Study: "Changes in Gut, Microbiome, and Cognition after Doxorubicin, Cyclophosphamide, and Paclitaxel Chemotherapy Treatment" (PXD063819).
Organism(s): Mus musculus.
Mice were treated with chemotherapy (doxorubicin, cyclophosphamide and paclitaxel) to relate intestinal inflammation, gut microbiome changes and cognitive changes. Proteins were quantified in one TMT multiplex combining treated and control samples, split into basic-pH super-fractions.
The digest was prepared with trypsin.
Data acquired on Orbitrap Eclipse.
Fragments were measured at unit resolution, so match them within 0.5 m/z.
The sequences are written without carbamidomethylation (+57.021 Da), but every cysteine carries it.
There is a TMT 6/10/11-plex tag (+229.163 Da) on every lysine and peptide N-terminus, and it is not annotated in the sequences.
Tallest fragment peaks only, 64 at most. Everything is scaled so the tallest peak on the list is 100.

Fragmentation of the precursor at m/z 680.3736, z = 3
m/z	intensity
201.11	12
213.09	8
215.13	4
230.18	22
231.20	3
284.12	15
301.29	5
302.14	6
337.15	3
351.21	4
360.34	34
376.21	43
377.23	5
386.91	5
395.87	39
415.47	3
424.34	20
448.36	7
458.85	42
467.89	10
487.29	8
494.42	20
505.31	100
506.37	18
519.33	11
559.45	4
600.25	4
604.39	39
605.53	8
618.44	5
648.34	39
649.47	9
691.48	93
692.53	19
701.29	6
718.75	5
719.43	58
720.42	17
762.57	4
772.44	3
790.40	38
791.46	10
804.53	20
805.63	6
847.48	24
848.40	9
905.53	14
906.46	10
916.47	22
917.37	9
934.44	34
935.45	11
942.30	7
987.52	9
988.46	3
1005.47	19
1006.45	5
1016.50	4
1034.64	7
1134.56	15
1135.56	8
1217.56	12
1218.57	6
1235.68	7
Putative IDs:
1. AFAEAAGSAETLSVEK | 99%
Precursor mass error: +0.1 ppm
Matched intensity: 89%
Bond coverage: 15 of 15
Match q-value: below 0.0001
Protein match: 1-phosphatidylinositol 4,5-bisphosphate phosphodiesterase delta-1 (Plcd1, Q8R3B1)
Residues: 217-232
Measured neutral mass: 2038.099 Da
Residues the ladder does not order: none
Annotation:
201.11	12	none
213.09	8	none
215.13	4	none
230.18	22	none
231.20	3	none
284.12	15	none
301.29	5	b1
302.14	6	none
337.15	3	none
351.21	4	none
360.34	34	b5++
376.21	43	y1
377.23	5	y1 M+1
386.91	5	none
395.87	39	b6++
415.47	3	none
424.34	20	b7++
448.36	7	b2
458.85	42	b8-H2O++
467.89	10	b8++
487.29	8	y2-H2O
494.42	20	b9-H2O++
505.31	100	y2
506.37	18	y2 M+1
519.33	11	b3
559.45	4	none
600.25	4	none
604.39	39	y3
605.53	8	y3 M+1
618.44	5	b11++
648.34	39	b4
649.47	9	b4 M+1
691.48	93	y4
692.53	19	y4 M+1
701.29	6	b5-H2O
718.75	5	none
719.43	58	b5
720.42	17	b5 M+1
762.57	4	none
772.44	3	b6-H2O
790.40	38	b6
791.46	10	b6 M+1
804.53	20	y5
805.63	6	y5 M+1
847.48	24	b7
848.40	9	b7 M+1
905.53	14	y6
906.46	10	none
916.47	22	b8-H2O
917.37	9	b8-H2O M+1
934.44	34	b8
935.45	11	b8 M+1
942.30	7	none
987.52	9	b9-H2O
988.46	3	b9-H2O M+1
1005.47	19	b9
1006.45	5	b9 M+1
1016.50	4	y7-H2O
1034.64	7	y7
1134.56	15	b10
1135.56	8	b10 M+1
1217.56	12	b11-H2O
1218.57	6	b11-H2O M+1
1235.68	7	b11